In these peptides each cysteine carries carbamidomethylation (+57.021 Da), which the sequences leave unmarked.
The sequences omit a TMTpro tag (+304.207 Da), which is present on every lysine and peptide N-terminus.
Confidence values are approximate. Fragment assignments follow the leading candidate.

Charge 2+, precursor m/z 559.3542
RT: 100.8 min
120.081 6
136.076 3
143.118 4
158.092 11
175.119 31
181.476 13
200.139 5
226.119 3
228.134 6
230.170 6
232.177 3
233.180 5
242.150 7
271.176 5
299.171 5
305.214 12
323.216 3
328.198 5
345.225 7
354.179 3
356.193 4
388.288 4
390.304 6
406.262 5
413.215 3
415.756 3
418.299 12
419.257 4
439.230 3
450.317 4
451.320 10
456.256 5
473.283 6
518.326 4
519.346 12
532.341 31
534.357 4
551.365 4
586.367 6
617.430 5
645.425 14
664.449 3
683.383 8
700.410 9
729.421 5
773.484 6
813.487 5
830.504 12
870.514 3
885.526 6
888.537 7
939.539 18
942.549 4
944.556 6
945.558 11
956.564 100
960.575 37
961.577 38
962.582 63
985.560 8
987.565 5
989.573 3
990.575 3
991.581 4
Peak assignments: 175.12: y1, 345.23: y3, 473.28: y4, 586.37: y5, 700.41: y6, 418.30: b1, 532.34: b2, 645.43: b3, 773.48: b4, 830.50: b5, 158.09: y1-NH3, 271.18: y2-NH3, 328.20: y3-NH3, 456.26: y4-NH3, 683.38: y6-NH3, 390.30: a1, 617.43: a3, 299.17: internal-LQG, 356.19: internal-NLQ, 413.22: internal-NLQG, 305.21: cleaved tag
Best hit: LNLQGLR
Certainty: almost certain
Modifications: only the fixed ones | Molecular formula: C43[13C]7H89N13[15N]2O13 | Calculated monoisotopic mass: 1116.6940 Da | Explained intensity: 31% | Bond coverage: 6 of 6 | From protein: Protein FAM234B (Fam234b, Q8BYI8) | Location: 424-430

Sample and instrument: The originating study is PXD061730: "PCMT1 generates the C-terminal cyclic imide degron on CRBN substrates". Species in the dataset: Homo sapiens and Mus musculus. Conditions of this sample: run type: fraction series; material: hippocampus; tmt channels: wild type and Crbn knockout mice (4 each); fraction: 4. Protein digestion was performed with trypsin. Mass spectrometer Orbitrap Eclipse, fragmentation HCD.